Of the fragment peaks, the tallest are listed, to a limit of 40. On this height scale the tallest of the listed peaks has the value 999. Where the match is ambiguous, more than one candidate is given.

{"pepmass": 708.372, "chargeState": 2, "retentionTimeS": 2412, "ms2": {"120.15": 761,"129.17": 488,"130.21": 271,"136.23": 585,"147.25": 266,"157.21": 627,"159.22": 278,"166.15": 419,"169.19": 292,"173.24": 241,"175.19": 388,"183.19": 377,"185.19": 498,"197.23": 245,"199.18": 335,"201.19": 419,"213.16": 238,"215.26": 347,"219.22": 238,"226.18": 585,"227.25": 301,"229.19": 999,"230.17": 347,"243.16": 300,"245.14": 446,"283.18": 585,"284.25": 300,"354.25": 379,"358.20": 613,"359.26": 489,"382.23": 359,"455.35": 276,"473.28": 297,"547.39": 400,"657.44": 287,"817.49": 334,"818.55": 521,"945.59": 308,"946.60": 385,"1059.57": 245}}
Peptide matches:
* IDELQSELEALR [0.99]
Molecular formula: C60H102N16O23
Explained intensity: 25%
Cleavages seen: 5 of 11
Protein match: Regulator of microtubule dynamics protein 1 (LOC727538, A0A7M7GQT0)
Ions assigned:
  157.21 y1-H2O
  175.19 y1
  201.19 a2
  229.19 b2
  358.20 b3
  473.28 y8++
  817.49 y7
  945.59 y8

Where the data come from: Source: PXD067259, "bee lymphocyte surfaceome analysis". The sample was taken from Apis mellifera. Sample conditions: material: hemocytes; extract: cell-surface tryptic shaving peptides. Digestion was done with trypsin. How were the spectra acquired? On Orbitrap Exploris 240, using HCD. Expect fragment mass errors of up to 0.5 m/z.